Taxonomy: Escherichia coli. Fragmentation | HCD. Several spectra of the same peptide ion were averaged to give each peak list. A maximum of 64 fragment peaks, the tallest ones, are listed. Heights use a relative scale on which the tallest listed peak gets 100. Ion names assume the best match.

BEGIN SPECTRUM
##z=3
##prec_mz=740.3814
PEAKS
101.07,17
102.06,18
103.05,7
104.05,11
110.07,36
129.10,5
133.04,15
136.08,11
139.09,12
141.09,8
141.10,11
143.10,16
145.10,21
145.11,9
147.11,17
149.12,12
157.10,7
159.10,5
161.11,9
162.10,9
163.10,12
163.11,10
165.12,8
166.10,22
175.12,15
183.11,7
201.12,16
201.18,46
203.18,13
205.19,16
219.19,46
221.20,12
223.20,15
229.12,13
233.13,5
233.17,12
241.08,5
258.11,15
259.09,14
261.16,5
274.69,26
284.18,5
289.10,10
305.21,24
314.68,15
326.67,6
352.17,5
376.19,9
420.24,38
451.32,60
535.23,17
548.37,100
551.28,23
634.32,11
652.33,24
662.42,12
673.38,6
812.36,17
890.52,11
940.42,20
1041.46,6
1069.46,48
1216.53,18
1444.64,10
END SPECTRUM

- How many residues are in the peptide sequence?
  13 residues in total.

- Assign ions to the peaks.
  451.32 [y1 +K[+304.2054]]; 548.37 [y2 +P]; 274.69 [y2^2]; 662.42 [y3 +N]; 890.52 [y5 +DL]; 420.24 [b1 +[+304.2054]-D]; 551.28 [b2 +M]; 652.33 [b3 +T]; 812.36 [b4 +C[+57.0215]]; 940.42 [b5 +Q]; 1069.46 [b6 +E]; 1216.53 [b7 +F]; 1444.64 [b9 +ID]; 634.32 [b3-H2O]; 1041.46 [a6]; 376.19 [internal FID]; 101.07 [imm Q]; 102.06 [imm E]; 104.05 [imm M]; 133.04 [imm C(cam)]; 305.21 [tag ion]

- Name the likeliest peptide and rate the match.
  [+304.2054]-DMTC[+57.0215]QEFIDLNPK[+304.2054] (confidence 0.99)